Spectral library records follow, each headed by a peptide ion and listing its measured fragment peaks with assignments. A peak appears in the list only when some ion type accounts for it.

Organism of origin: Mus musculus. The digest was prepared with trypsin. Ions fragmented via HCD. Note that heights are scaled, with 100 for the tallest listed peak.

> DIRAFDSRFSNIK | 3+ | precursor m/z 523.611
112.087 7 imm R-NH3
120.081 99 imm F
129.102 100 y1-H2O
130.086 83 y1-NH3
147.113 76 y1
201.124 34 a2
229.118 7 b2
260.197 7 y2
270.193 6 IR internal
349.151 9 FSN internal
368.194 6 b3-NH3
385.220 9 b3
426.240 54 y7²⁺
583.805 8 y10-H2O²⁺
589.292 7 b10-H2O²⁺
603.325 37 b5
655.318 28 b11²⁺
718.352 48 b6
Assignment confidence: confident, 99%

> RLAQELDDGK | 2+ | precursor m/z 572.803
101.072 36 imm Q
102.055 8 imm E
129.103 100 y1-H2O
130.087 38 y1-NH3
147.113 38 y1
186.124 16 y2-H2O
187.108 8 y2-NH3
204.135 50 y2
301.151 7 y3-H2O
319.161 21 y3
353.183 8 QEL-H2O internal
371.193 20 QEL internal
469.289 7 b4
570.337 10 a5
581.305 9 b5-NH3
598.331 22 b5
683.424 4 a6
711.416 9 b6
809.417 6 b7-NH3
826.443 34 b7
924.442 3 b8-NH3
941.469 25 b8
Assignment confidence: confident, 99%

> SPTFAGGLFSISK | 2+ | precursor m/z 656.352
120.081 86 imm F
129.103 42 y1-H2O
130.087 25 y1-NH3
147.113 42 y1
157.097 100 a2
167.082 10 b2-H2O
171.113 32 GL internal
173.129 8 SI-CO internal
181.097 22 PT-H2O internal
185.092 69 b2
199.108 32 PT internal
201.124 8 SI internal
216.134 15 y2-H2O
219.113 11 FA internal
221.129 56 TF-CO internal
228.134 13 GGL internal
231.113 14 TF-H2O internal
234.145 66 y2
249.123 18 TF internal
258.145 9 a3
268.129 66 b3-H2O
286.140 34 b3
299.171 12 AGGL internal
328.166 14 PTF-H2O internal
346.176 10 PTF internal
347.229 20 y3
405.214 17 a4
415.198 13 b4-H2O
433.208 9 b4
434.261 50 y4
581.330 29 y5
751.436 15 y7
808.456 73 y8
879.494 77 y9
1026.562 50 y10
1127.610 28 y11
Assignment confidence: confident, 99%